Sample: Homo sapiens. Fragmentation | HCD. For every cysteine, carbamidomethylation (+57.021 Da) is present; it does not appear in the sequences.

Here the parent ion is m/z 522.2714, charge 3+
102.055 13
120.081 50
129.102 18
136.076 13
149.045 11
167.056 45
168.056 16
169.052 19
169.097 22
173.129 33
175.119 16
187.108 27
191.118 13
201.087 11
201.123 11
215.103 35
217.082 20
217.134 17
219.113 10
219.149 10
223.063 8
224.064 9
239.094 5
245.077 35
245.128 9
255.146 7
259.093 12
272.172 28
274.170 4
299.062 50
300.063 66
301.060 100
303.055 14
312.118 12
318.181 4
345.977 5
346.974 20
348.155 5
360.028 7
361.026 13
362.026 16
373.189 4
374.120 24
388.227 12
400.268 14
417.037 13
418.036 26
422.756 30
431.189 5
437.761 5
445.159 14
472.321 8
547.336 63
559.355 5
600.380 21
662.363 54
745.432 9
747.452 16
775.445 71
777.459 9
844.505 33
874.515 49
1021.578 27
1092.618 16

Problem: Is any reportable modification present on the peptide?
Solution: None.

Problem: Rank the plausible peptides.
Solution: VDEEAFVIDFKPR (confidence 99%)

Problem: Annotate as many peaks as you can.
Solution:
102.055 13 Imm-E
120.081 50 Imm-F
129.102 18 unassigned
136.076 13 unassigned
149.045 11 unassigned
167.056 45 unassigned
168.056 16 unassigned
169.052 19 unassigned
169.097 22 unassigned
173.129 33 unassigned
175.119 16 y1
187.108 27 a2
191.118 13 unassigned
201.087 11 unassigned
201.123 11 unassigned
215.103 35 b2
217.082 20 unassigned
217.134 17 unassigned
219.113 10 unassigned
219.149 10 unassigned
223.063 8 unassigned
224.064 9 unassigned
239.094 5 unassigned
245.077 35 unassigned
245.128 9 unassigned
255.146 7 y2-NH3
259.093 12 unassigned
272.172 28 y2
274.170 4 y4^2
299.062 50 unassigned
300.063 66 unassigned
301.060 100 unassigned
303.055 14 unassigned
312.118 12 unassigned
318.181 4 int(AFV)
345.977 5 unassigned
346.974 20 unassigned
348.155 5 int(EAF)
360.028 7 unassigned
361.026 13 unassigned
362.026 16 unassigned
373.189 4 unassigned
374.120 24 int(DEE)
388.227 12 y6^2
400.268 14 y3
417.037 13 unassigned
418.036 26 unassigned
422.756 30 unassigned
431.189 5 unassigned
437.761 5 y7^2
445.159 14 int(DEEA)
472.321 8 unassigned
547.336 63 y4
559.355 5 unassigned
600.380 21 unassigned
662.363 54 y5
745.432 9 unassigned
747.452 16 unassigned
775.445 71 y6
777.459 9 unassigned
844.505 33 unassigned
874.515 49 y7
1021.578 27 y8
1092.618 16 y9

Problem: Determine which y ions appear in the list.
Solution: y1, y2, y3, y4, y5, y6, y7, y8 and y9.

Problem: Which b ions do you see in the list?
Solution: b2.

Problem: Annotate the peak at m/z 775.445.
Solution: mz=775.445; ion=y6; description=the last 6 residues (IDFKPR), charge 1+

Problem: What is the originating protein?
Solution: Peptidyl-glycine alpha-amidating monooxygenase (PAM, P19021), residues 83 to 95.